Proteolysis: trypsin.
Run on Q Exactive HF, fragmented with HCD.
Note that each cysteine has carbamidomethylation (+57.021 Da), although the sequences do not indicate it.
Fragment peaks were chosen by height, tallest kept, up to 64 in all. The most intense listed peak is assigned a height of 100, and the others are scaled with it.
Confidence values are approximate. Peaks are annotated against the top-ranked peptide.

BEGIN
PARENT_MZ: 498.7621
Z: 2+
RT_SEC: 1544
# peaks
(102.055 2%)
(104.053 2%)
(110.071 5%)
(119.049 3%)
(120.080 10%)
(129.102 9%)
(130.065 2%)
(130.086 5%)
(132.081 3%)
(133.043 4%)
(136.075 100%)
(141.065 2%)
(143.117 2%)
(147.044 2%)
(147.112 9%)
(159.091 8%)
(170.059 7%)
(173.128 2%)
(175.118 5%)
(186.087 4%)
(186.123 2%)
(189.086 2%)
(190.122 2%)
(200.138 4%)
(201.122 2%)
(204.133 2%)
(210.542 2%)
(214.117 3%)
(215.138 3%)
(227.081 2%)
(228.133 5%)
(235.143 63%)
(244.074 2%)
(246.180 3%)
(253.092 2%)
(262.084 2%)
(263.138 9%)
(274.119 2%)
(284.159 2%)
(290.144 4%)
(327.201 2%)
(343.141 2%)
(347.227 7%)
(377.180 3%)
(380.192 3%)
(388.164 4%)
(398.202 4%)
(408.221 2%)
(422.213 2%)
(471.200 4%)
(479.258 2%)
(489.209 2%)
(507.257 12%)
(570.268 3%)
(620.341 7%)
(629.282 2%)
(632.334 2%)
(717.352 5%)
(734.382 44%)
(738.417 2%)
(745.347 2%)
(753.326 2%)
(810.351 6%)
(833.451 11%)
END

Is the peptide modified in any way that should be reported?
No.

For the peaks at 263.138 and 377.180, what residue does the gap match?
Gap 114.042: asparagine (N), residue mass 114.043.

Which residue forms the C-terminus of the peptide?
Residue: lysine (K).

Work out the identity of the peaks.
136.075: immonium Y; 235.143: a2; 734.382: y6; 507.257: y4; 833.451: y7; 129.102: y1-H2O; 147.112: y1; 263.138: b2; 620.341: y5; 347.227: y3; 228.133: int NL; 717.352: y6-NH3; 130.086: y1-NH3; 133.043: immonium C(cam); 388.164: int NLC; 200.138: int NL-CO; 246.180: y2; 214.117: int VN; 377.180: b3; 173.128: int TV-CO; 408.221: y7-H2O^2+; 489.209: int NLCT; 262.084: int CT; 244.074: int CT-H2O; 274.119: int LC; 186.123: int VN-CO; 201.122: int TV; 327.201: int VNL

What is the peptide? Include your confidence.
YVNLCTVK
Confidence in the match: 0.99
Competing matches: none close

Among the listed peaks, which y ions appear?
y1, y2, y3, y4, y5, y6 and y7.